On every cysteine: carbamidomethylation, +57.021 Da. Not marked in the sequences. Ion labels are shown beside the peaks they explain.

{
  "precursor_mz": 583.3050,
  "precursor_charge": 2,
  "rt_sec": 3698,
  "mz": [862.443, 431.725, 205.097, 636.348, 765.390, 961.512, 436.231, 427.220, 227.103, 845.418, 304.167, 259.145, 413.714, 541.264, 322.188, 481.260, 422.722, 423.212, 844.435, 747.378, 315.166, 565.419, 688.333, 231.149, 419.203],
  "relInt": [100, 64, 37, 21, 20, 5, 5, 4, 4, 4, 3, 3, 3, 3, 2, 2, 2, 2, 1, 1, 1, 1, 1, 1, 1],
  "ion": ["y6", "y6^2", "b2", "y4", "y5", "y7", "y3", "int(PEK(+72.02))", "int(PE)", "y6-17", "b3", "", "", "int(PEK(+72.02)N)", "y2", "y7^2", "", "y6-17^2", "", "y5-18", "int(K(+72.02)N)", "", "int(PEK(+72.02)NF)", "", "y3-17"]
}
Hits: {"GFVPEK(+72.02)NFR": "75%", "anything else": "25%"}

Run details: The sample originates from Homo sapiens. The study asks whether the sirtuins SIRT1 and SIRT3 remove lysine lactylation (Kla) and which proteins they target. Proteins from wild-type, SIRT1 knockout and SIRT3 knockout HepG2 cells were digested, and lactylated or acetylated peptides were enriched with pan-specific antibodies and quantified. Conditions of this sample: strain: HepG2; material: cells; health: hepatoblastoma; genotype: SIRT1 knockout; extract: lysine lactylation peptide enrichment (pan anti-Kla). Protease for the digest: trypsin. Instrument used: Q Exactive HF. Fragmentation used: HCD.